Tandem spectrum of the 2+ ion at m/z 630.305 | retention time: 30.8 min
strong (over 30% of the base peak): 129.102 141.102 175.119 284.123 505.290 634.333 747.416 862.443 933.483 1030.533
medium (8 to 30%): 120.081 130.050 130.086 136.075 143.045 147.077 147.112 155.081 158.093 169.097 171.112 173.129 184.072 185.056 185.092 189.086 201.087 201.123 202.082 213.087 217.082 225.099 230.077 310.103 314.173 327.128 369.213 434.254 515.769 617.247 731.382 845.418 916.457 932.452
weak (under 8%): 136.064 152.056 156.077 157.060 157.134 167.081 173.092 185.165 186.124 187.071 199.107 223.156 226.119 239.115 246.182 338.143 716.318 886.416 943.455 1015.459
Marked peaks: 175.119 (y1 +R); 434.254 (y3 +MK); 505.290 (y4 +A); 634.333 (y5 +E); 747.416 (y6 +I); 862.443 (y7 +D); 933.483 (y8 +A); 1030.533 (y9 +P); 515.769 (y9^2+); 230.077 (b2 +ND); 327.128 (b3 +P); 158.093 (y1-17); 845.418 (y7-17); 916.457 (y8-17); 310.103 (b3-17); 202.082 (a2); 141.102 (int PA-28); 169.097 (int PA); 173.092 (int EA-28); 185.092 (int DP-28); 187.071 (int AD); 201.087 (int EA); 213.087 (int DP); 284.123 (int DPA); 314.173 (int IEA)
Peptide: NDPADIEAMKR (99%)
Theoretical neutral mass: 1258.5976 Da | Explained intensity: 56% | Backbone bonds with an ion: 8 of 10

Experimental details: Sample details: material: conidial surface peptides (trypsin shaving); medium: potato dextrose agar. The digest was prepared with trypsin. Measurements were performed with Q Exactive HF as the instrument.